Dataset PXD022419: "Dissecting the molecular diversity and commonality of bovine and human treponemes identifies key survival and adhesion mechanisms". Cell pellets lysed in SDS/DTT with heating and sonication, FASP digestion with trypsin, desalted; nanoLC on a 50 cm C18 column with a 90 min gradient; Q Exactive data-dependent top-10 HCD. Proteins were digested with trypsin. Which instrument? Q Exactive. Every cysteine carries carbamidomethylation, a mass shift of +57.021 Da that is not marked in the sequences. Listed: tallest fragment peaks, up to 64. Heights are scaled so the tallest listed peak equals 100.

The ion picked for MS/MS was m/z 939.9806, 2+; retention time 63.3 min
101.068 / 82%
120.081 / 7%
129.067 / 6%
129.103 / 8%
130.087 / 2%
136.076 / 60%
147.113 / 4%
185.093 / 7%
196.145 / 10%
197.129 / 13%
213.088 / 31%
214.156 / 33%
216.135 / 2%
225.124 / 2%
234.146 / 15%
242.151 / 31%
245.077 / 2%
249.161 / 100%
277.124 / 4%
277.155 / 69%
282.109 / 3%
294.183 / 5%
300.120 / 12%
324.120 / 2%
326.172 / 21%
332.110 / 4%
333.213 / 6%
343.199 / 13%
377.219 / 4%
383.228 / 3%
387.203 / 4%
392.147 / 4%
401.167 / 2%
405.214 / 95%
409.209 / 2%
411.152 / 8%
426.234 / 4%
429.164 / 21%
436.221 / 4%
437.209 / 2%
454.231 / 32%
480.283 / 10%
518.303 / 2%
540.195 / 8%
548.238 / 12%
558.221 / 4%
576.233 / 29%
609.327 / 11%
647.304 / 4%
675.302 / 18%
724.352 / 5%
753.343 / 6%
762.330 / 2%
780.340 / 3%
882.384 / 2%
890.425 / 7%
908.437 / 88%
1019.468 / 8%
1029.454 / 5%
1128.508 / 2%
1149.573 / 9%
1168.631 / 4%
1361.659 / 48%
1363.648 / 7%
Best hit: YIQIPDLQPSDEFVSK - high, 99%
Molecular formula: C86H131N19O28
Precursor error: +3.0 ppm
Explained intensity: 79%
Observed mass: 1877.947 Da
Peak annotations:
* 249.161 = a2
* 405.214 = b3
* 908.437 = y8
* 277.155 = b2
* 136.076 = imm Y
* 1361.659 = y12
* 214.156 = int(IQ-28)
* 454.231 = int(QIPD)
* 213.088 = int(PD)
* 242.151 = int(IQ)
* 576.233 = int(PSDEF)
* 429.164 = int(PSDE)
* 326.172 = int(IPD)
* 675.302 = int(PSDEFV)
* 234.146 = y2
* 300.120 = int(PSD)
* 609.327 = y5
* 480.283 = y4
* 1149.573 = y10
* 1019.468 = y9-17
* 129.103 = y1-18
* 890.425 = y8-18
* 185.093 = int(PS)
* 120.081 = imm F
* 333.213 = y3
* 724.352 = y6
* 147.113 = y1
* 377.219 = a3
* 426.234 = int(LQPS)
* 392.147 = int(DEF)
* 332.110 = int(SDE)
* 387.203 = b3-18
* 282.109 = int(PSD-18)
* 130.087 = y1-17
* 216.135 = y2-18
* 518.303 = b4
* 245.077 = int(DE)